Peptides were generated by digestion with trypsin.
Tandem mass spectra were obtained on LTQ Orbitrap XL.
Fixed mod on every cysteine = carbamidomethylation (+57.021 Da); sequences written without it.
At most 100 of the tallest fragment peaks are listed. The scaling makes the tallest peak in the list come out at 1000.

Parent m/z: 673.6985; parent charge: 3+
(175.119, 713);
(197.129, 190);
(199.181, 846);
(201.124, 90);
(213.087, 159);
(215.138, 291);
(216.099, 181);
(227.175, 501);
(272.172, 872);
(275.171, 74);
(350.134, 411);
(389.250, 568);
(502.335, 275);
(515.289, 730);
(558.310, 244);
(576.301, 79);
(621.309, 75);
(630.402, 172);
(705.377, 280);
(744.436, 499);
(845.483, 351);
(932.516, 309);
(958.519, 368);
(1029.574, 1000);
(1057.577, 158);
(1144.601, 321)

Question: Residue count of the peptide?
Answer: Its length is 18 residues.

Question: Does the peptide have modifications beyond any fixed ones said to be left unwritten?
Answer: The answer is no.

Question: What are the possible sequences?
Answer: LLFSDISVDPSTNQITLR, 99%

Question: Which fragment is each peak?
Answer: 175.119 -> y(1) | 389.250 -> y(3) | 502.335 -> y(4) | 630.402 -> y(5) | 744.436 -> y(6) | 845.483 -> y(7) | 932.516 -> y(8) | 1029.574 -> y(9) | 515.289 -> y(9)++ | 1144.601 -> y(10) | 227.175 -> b(2) | 576.301 -> b(5) | 199.181 -> a(2) | 197.129 -> IT-H2O internal | 201.124 -> IS internal | 213.087 -> DP internal | 215.138 -> IT internal | 216.099 -> TN internal | 350.134 -> FSD internal

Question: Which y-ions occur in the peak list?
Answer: y1, y3, y4, y5, y6, y7, y8, y9 and y10.

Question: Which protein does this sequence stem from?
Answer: Multidrug efflux RND membrane fusion protein (PP_3455, Q88HA5), residues 261 to 278.

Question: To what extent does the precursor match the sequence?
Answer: Using the theoretical m/z of 673.6967, one obtains an error of +2.6 ppm.